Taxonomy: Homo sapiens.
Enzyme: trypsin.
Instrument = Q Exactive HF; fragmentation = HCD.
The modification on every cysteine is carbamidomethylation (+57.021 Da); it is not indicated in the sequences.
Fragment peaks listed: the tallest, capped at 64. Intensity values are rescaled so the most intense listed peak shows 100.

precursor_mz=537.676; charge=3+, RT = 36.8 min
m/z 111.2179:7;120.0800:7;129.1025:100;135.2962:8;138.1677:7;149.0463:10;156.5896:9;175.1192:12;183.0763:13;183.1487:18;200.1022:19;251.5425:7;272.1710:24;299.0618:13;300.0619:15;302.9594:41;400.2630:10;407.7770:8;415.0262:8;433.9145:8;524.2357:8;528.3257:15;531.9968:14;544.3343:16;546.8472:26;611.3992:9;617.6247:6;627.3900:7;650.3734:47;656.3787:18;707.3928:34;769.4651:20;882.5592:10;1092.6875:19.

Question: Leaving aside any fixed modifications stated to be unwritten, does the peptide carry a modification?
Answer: No.

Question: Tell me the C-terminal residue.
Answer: R, that is, arginine.

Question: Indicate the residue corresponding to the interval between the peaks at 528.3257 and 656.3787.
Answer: Delta = 128.0530; match: glutamine (Q) (residue mass 128.0586).

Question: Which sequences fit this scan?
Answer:
1) KVYKPIILQQKPR (very strong, 99%)

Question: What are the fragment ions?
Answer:
y1 175.12
y2 272.17
y3 400.26
y4 528.33
y5 656.38
y6 769.47
y7 882.56
y9 1092.69
y9++ 546.85
prec-NH3+++ 532.00

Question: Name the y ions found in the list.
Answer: y1, y2, y3, y4, y5, y6, y7 and y9.

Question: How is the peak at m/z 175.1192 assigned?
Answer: m/z 175.1192 is identified as y1, representing the last residue (R), charge 1+.

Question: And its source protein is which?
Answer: DBF4-type zinc finger-containing protein 2 (ZDBF2, Q9HCK1), residues 2193 to 2205.